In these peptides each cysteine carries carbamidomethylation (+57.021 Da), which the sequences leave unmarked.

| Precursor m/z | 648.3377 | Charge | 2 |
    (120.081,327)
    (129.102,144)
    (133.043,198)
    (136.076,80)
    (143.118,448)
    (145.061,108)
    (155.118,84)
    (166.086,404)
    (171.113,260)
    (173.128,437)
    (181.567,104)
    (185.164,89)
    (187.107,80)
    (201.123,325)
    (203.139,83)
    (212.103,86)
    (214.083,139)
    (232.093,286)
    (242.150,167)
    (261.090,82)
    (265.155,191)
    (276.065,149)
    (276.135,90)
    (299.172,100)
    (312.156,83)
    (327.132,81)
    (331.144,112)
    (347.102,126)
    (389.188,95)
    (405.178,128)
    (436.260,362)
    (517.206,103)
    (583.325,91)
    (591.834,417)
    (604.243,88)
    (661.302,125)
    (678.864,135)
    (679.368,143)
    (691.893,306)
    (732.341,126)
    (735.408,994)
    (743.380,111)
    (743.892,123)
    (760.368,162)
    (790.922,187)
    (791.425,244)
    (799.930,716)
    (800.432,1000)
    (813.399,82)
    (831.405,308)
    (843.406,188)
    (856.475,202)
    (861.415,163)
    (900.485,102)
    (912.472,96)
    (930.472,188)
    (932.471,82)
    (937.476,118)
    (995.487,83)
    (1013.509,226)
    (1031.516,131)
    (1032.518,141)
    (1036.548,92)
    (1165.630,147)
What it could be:
* AVCDASKVVTVF (high, 99%)
Calculated mass: 1294.6591 Da
Error: +1.3 ppm
Intensity explained: 28%
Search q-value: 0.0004
Organism: Homo sapiens
Peak assignments:
| m/z | ion |
|---|---|
| 166.09 | y1 |
| 265.16 | y2 |
| 171.11 | b2 |
| 331.14 | b3 |
| 517.21 | b5 |
| 604.24 | b6 |
| 732.34 | b7 |
| 831.41 | b8 |
| 930.47 | b9 |
| 1031.52 | b10 |
| 813.40 | b8-H2O |
| 912.47 | b9-H2O |
| 1013.51 | b10-H2O |
| 143.12 | a2 |
| 347.10 | internal CDA |
| 120.08 | F immonium |
| 133.04 | C(cam) immonium |
| 1032.52 | b10 isotope |

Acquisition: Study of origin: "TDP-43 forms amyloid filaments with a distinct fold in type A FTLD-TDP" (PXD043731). The material is from Homo sapiens. Proteolytic enzyme: chymotrypsin. The fragmentation method was HCD, and the measurements were made on Orbitrap Eclipse.